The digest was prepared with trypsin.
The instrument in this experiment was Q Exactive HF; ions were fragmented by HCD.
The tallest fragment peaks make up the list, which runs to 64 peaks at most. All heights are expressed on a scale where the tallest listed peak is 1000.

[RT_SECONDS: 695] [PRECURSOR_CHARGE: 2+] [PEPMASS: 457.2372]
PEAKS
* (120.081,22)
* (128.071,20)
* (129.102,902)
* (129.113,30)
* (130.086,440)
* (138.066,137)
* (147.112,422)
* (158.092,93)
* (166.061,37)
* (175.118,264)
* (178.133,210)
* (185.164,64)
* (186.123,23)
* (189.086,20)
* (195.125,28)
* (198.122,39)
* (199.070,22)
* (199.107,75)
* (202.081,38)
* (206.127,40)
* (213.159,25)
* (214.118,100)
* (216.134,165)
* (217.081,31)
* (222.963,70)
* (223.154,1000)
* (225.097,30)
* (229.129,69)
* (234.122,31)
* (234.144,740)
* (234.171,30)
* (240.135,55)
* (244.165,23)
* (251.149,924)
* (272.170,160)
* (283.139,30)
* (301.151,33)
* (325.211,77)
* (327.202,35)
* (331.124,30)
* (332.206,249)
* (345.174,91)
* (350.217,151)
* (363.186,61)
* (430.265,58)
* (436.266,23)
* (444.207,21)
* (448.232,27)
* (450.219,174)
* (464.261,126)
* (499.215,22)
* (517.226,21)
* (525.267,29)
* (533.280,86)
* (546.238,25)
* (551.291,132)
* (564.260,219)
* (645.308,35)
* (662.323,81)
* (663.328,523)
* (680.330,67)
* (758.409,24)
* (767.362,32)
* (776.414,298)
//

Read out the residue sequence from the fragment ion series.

Precursor m/z 457.2372, charge 2+, neutral mass 912.460 Da.

y ladder from the C-terminus, baseline water + proton = 19.018:
y1 147.112: +128.094 = K
y2 234.144: +87.032 = S
y3 363.186: +129.042 = E
y4 450.219: +87.033 = S
y5 564.260: +114.041 = N
y6 663.328: +99.068 = V
y7 776.414: +113.086 = L/I
The gap from the last y ion to the whole peptide (MH+) is 137.05, which corresponds to H

b series read N-terminus first; origin at a proton (1.007):
b2 251.149: +250.142 = a gap that could be H + L/I
b3 350.217: +99.068 = V
b4 464.261: +114.044 = N
b5 551.291: +87.030 = S
b6 680.330: +129.039 = E
b7 767.362: +87.032 = S
Subtracting water and the last b ion from MH+: 128.09 = K

Peptide match HLVNSESK; calc. mass 912.466 Da. The masses do not tell L from I, so that choice is not read from the ladders.

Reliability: 99%
Peak annotations:
| m/z | ion |
|---|---|
| 129.102 | y1-H2O |
| 130.086 | y1-NH3 |
| 147.112 | y1 |
| 185.164 | internal-LV-CO |
| 186.123 | internal-VN-CO |
| 189.086 | internal-SE-CO |
| 199.070 | internal-SE-H2O |
| 202.081 | internal-NS |
| 213.159 | internal-LV |
| 214.118 | internal-VN |
| 216.134 | y2-H2O |
| 217.081 | internal-SE |
| 223.154 | a2 |
| 234.144 | y2 |
| 251.149 | b2 |
| 283.139 | internal-VNS-H2O |
| 301.151 | internal-VNS |
| 327.202 | internal-LVN |
| 331.124 | internal-NSE |
| 332.206 | b3-H2O |
| 345.174 | y3-H2O |
| 350.217 | b3 |
| 363.186 | y3 |
| 436.266 | a4 |
| 448.232 | prec-H2O++ |
| 450.219 | y4 |
| 464.261 | b4 |
| 533.280 | b5-H2O |
| 551.291 | b5 |
| 564.260 | y5 |
| 662.323 | b6-H2O |
| 663.328 | y6 |
| 680.330 | b6 |
| 767.362 | b7 |
| 776.414 | y7 |